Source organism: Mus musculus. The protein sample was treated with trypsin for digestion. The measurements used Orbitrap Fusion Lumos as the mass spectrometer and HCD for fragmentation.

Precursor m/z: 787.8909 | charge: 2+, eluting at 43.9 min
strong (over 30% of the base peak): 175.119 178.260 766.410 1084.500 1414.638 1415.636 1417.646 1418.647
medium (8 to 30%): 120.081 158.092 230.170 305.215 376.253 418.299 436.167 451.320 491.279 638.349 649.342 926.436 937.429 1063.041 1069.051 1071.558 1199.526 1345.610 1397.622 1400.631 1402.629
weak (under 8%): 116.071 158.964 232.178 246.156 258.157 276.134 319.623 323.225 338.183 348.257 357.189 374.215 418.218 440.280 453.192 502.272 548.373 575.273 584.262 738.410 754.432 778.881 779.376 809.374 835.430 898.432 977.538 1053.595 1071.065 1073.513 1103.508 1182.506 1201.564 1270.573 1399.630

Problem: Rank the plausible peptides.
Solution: [+304.2071]-ADFQC[+57.0215]FQQAR
How sure: 99%

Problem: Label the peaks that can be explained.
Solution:
175.119 y1 +R
246.156 y2 +A
374.215 y3 +Q
502.272 y4 +Q
649.342 y5 +F
809.374 y6 +C[+57.0215]
937.429 y7 +Q
1084.500 y8 +F
1199.526 y9 +D
376.253 b1 +[+304.2071]-A
491.279 b2 +D
638.349 b3 +F
766.410 b4 +Q
926.436 b5 +C[+57.0215]
1073.513 b6 +F
1201.564 b7 +Q
158.092 y1-NH3
357.189 y3-NH3
1182.506 y9-NH3
348.257 a1
738.410 a4
778.881 parent-H2O^2
779.376 parent-NH3^2
276.134 int FQ
436.167 int FQC[+57.0215]
120.081 imm(F)
305.215 whole tag

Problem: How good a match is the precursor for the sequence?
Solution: The computed m/z is 787.8889; the error is therefore +2.6 ppm.